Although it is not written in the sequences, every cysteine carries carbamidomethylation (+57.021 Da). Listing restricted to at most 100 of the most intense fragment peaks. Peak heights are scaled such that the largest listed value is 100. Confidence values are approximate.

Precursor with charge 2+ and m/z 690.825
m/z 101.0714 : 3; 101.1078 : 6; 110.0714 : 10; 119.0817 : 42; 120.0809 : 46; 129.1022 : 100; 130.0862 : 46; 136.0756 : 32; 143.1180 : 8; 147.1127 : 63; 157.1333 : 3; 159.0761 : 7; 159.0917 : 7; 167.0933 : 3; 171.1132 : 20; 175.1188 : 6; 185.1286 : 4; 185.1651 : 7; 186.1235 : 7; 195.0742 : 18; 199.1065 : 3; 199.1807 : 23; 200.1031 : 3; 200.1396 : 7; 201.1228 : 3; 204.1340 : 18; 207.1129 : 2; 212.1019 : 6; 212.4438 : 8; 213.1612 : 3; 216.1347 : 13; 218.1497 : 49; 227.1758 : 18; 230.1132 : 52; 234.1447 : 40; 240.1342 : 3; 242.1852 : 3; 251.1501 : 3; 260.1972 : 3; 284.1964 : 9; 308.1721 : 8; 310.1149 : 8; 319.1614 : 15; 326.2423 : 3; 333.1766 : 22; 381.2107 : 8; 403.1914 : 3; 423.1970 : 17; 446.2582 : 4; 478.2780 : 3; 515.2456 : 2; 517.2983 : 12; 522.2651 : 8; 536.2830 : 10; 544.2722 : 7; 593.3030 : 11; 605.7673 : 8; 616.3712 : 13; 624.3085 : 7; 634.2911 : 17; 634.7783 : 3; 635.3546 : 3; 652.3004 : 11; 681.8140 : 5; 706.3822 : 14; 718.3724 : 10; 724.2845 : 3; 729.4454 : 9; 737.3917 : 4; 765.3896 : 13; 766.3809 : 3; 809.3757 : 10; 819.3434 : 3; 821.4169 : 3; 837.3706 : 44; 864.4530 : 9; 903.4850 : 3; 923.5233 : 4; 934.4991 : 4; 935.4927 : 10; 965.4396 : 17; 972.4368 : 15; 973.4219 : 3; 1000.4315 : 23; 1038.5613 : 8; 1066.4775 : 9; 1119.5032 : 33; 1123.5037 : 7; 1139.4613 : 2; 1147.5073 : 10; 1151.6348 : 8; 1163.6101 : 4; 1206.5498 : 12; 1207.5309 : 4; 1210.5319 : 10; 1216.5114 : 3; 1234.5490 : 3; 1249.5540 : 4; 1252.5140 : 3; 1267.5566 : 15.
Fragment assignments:
ion	m/z
y(1)-H2O	129.1022
y(1)	147.1127
TGA internal	230.1132
imm. F	120.0809
y(1)-NH3	130.0862
b(10)	837.3706
y(2)	234.1447
a(12)	1119.5032
imm. Y	136.0756
b(11)	1000.4315
b(2)	171.1132
y(9)	965.4396
y(13) 2+	634.2911
a(11)	972.4368
y(13)	1267.5566
y(2)-H2O	216.1347
a(10)	809.3757
y(12)	1210.5319
b(12)	1147.5073
y(10)	1066.4775
y(12) 2+	605.7673
y(3)	381.2107
a(2)	143.1180
y(11)	1123.5037
b(7)	544.2722
TGA-H2O internal	212.1019
imm. K	101.1078
precursor-H2O 2+	681.8140
y(13)-H2O	1249.5540
GAA internal	200.1031
b(13)	1234.5490
b(13)-H2O	1216.5114
b(3)-H2O	240.1342
Match: LGSGTGAAAEYFSK, carrying a sodium ion in place of a proton (+21.982 Da) at an undetermined site (very likely)
Protein: Serine--glyoxylate aminotransferase (SAMN04488557_3114, A0A1I7NRR5)

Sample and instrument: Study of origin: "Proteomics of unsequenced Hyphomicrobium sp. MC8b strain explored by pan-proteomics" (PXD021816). This sample is of Hyphomicrobium sp. MC8b origin. Sample details: strain: MC8b; material: cells; medium: mineral minimal medium; time: exponential phase; genome: PRJEB40967. Proteins were proteolysed with trypsin. Note that the instrument was Q Exactive HF.